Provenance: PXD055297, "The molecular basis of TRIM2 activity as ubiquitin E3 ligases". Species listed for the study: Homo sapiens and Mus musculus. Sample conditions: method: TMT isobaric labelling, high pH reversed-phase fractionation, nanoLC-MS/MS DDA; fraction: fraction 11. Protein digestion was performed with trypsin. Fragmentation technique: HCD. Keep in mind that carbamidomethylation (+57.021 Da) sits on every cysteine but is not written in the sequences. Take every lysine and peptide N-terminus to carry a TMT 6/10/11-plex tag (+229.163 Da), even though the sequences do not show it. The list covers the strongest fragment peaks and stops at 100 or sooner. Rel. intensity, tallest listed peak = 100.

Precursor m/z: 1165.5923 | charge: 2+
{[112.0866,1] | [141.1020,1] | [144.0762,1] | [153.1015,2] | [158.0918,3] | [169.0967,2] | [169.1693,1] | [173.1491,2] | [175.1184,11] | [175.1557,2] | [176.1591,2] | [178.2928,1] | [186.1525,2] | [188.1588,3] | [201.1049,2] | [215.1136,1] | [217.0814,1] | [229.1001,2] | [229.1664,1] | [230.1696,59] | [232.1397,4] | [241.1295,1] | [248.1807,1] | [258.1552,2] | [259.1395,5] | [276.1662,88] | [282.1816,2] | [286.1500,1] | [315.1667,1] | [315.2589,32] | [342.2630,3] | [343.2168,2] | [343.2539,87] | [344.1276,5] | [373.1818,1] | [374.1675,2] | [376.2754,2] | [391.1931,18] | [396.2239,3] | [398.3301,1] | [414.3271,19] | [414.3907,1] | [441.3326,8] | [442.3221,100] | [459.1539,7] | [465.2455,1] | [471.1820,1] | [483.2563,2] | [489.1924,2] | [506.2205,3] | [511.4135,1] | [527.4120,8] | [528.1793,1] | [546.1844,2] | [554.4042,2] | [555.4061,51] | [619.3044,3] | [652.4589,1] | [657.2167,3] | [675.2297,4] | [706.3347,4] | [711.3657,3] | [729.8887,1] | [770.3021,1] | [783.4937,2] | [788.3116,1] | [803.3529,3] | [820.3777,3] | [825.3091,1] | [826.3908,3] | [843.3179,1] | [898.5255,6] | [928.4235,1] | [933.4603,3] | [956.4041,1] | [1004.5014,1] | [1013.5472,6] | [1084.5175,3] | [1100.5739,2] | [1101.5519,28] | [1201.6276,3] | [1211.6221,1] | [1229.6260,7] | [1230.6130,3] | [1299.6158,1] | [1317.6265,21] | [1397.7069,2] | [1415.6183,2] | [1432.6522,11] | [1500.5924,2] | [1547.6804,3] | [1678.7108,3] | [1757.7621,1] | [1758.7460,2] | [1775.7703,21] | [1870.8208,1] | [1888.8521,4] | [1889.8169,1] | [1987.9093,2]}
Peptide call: LVLPMDDSEPALNSLDDTR [99%]
Formula: C96[13C]4H165N24[15N]O36S | Calculated mass: 2329.1674 Da | Explained intensity: 90% | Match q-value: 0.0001 | Taxon: Mus musculus | Precursor neutral mass: 2329.170 Da | Residues the ladder does not order: none
Annotation:
ion	m/z
b2+	442.32
y2+	276.17
b1+	343.25
cleaved tag	230.17
b3+	555.41
a1+	315.26
y10+	1101.55
y16+	1775.77
y12+	1317.63
a2+	414.33
y3+	391.19
y1+	175.12
y13+	1432.65
a3+	527.41
int(PMDD)	459.15
b9+	1229.63
b7+	1013.55
b6+	898.53
int(PMD)	344.13
y2-NH3+	259.14
y17+	1888.85
y6+	706.33
int(PMDDSE)	675.23
int(PALN)	396.22
y14+	1547.68
y8+	933.46
y1-NH3+	158.09
y10-NH3+	1084.52
y7+	820.38
a9+	1201.63
y4+	506.22
y7-NH3+	803.35
y5+	619.30
y15+	1678.71
int(PA)	169.10
int(PM-CO)	201.10
y4-NH3+	489.19
y18+	1987.91
int(PAL)	282.18
b8+	1100.57
y2-H2O+	258.16
int(PM)	229.10
y3-NH3+	374.17
b5+	783.49
int(PALNS)	483.26
y13-NH3+	1415.62
b11+	1397.71
int(PMDDS)	546.18
y16-NH3+	1758.75
y12-H2O+	1299.62
int(LNS)	315.17
b9-H2O+	1211.62
y16-H2O+	1757.76
b4+	652.46
int(PA-CO)	141.10
Imm-R-NH3	112.09
y9+	1004.50
int(SE)	217.08
y3-H2O+	373.18